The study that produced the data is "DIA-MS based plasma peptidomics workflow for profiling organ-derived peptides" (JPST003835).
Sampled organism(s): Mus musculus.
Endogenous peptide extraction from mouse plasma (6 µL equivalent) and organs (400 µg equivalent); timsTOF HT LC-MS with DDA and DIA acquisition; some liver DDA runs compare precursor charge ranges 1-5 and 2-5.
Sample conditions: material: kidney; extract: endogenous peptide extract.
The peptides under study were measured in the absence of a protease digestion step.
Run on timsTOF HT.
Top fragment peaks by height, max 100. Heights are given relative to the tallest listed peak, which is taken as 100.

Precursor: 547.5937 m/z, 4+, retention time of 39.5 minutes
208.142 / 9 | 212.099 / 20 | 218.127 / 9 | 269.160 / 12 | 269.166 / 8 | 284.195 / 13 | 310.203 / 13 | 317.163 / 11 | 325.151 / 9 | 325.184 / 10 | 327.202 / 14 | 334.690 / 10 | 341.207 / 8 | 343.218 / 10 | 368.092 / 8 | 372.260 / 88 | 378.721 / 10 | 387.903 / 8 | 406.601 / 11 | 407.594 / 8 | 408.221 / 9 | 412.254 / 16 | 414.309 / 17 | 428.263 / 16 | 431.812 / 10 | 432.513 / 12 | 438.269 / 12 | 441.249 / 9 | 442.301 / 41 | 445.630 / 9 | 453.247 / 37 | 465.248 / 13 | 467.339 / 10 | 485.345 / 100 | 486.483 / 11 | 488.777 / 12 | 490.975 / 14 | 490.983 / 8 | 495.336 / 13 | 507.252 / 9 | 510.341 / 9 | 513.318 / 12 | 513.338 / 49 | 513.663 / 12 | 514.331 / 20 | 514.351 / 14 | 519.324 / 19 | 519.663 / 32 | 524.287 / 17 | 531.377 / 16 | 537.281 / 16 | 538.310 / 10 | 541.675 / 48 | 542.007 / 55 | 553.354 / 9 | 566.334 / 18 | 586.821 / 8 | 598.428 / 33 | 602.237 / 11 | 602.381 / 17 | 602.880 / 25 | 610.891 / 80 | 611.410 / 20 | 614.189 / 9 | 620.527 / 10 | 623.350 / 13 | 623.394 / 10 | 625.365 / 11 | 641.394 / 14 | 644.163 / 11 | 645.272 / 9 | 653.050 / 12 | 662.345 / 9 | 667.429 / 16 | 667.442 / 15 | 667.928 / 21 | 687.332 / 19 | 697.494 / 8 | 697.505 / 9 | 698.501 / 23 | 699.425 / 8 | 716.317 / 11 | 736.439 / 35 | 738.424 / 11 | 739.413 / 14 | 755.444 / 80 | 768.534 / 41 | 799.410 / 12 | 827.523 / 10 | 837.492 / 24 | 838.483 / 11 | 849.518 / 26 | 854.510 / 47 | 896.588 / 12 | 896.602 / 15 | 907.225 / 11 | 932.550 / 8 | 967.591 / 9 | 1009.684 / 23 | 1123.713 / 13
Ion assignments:
372.260	y3 +PKK
485.345	y4 +L
598.428	y5 +L
697.494	y6 +V
768.534	y7 +A
896.588	y8 +Q
1009.684	y9 +I
1123.713	y10 +N
610.891	y11++ +P
407.594	y11+++
667.429	y12++ +L
442.301	b4
513.338	b5 +A
641.394	b6 +Q
755.444	b8 +GG
854.510	b9 +V
967.591	b10 +L
602.381	y11-NH3++
495.336	b5-H2O
623.394	b6-H2O
738.424	b8-NH3
837.492	b9-NH3
414.309	a4
284.195	internal-AVL
325.184	internal-LPN
327.202	internal-GGVL
412.254	internal-IQAV
438.269	internal-LPNI
453.247	internal-PNIQ
623.350	internal-PNIQAV
602.880	y11-NH3++ isotope
667.928	y12++ isotope
Proposed peptide: KVTIAQGGVLPNIQAVLLPKK
Match confidence: confident
Mods: none | Chemical formula: C101H179N27O26 | Calculated monoisotopic mass: 2186.3515 Da | Bond coverage: 14 of 20 | Precursor neutral mass: 2186.346 Da | Order not fixed by the main ion series: K1-I4, P19-K21